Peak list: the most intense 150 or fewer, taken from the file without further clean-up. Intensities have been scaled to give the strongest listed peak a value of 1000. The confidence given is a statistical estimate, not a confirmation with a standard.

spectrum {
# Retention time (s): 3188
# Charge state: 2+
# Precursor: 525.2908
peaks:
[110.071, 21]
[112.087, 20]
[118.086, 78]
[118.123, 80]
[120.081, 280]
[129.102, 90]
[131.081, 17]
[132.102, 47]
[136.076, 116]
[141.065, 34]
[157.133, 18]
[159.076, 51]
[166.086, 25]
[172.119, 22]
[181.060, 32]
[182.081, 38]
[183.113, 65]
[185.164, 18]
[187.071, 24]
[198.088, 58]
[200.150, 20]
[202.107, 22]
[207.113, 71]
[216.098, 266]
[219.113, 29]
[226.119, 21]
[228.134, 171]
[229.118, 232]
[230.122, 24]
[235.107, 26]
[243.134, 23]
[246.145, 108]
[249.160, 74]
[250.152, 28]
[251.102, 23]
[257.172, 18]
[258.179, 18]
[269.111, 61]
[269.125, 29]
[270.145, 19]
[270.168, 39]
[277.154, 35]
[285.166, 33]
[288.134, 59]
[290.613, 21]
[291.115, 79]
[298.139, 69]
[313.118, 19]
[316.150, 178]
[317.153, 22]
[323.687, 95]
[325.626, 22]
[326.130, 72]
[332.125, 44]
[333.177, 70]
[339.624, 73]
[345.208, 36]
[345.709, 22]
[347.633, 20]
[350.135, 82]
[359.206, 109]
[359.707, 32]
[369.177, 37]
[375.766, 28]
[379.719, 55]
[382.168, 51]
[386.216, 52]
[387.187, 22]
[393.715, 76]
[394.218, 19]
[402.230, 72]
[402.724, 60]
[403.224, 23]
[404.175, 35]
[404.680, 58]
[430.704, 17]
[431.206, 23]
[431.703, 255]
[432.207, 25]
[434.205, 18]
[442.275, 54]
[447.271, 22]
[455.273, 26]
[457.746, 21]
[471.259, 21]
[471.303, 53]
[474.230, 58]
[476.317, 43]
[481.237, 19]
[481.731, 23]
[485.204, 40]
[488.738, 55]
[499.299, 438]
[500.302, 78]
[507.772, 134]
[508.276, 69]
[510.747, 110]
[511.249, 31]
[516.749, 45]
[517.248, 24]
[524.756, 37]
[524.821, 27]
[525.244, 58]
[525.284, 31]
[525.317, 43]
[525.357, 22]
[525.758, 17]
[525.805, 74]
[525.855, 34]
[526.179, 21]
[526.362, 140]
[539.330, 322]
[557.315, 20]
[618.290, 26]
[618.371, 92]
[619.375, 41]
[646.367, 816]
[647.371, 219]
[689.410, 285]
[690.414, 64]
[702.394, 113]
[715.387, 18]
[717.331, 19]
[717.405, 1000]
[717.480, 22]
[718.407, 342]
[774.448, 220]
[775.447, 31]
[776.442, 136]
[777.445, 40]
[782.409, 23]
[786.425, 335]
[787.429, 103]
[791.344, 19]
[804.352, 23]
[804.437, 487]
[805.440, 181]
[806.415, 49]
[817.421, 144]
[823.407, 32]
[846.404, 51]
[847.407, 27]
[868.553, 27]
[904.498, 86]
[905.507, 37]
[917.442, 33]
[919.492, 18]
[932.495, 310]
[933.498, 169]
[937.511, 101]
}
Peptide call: RQTLFASQV, 0.99
Modified residues: none
Formula: C46H76N14O14
Theoretical neutral mass: 1048.5665 Da
Explained intensity: 60%
Bond coverage: 7 of 8
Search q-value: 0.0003
Stretches of unproven order: R1-Q2
Fragment matches: imm(R-NH3) 112.087; y1 118.086; imm(F) 120.081; internal AS-CO 131.081; internal AS-H2O 141.065; internal AS 159.076; internal SQ-H2O 198.088; internal SQ 216.098; internal FA 219.113; y2-H2O 228.134; y2-NH3 229.118; y2-NH3 13C 230.122; y2 246.145; b4²⁺ 250.152; a2 257.172; b2 285.166; y3-NH3 316.150; y3-NH3 13C 317.153; b5²⁺ 323.687; y3 333.177; b6²⁺ 359.206; b6²⁺ 13C 359.707; b3 386.216; y4-NH3 387.187; b7-H2O²⁺ 393.715; b7-H2O²⁺ 13C 394.218; b7²⁺ 402.724; b7²⁺ 13C 403.224; internal FASQ 434.205; b8-H2O²⁺ 457.746; a4 471.303; b4 499.299; b4 13C 500.302; a5 618.371; a5 13C 619.375; b5 646.367; b5 13C 647.371; a6 689.410; a6 13C 690.414; b6 717.405; b6 13C 718.407; a7 776.442; a7 13C 777.445; b7-H2O 786.425; b7-H2O 13C 787.429; b7 804.437; b7 13C 805.440; a8 904.498; a8 13C 905.507; b8 932.495; b8 13C 933.498
Further peaks fit a co-eluting peptide: FSDYPPLGR (2+, m/z 526.26): b2 235.107; b3 350.135; y4 442.275; y5 539.330; y6 702.394; y7 817.421

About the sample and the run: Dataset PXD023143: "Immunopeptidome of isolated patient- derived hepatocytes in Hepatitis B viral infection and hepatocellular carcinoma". The sample was taken from Homo sapiens. Conditions of this sample: extract: HLA-I bound peptides (immunoprecipitation). The peptides under study were measured in the absence of a protease digestion step. Instrument: Orbitrap Fusion Lumos (fragmentation by HCD).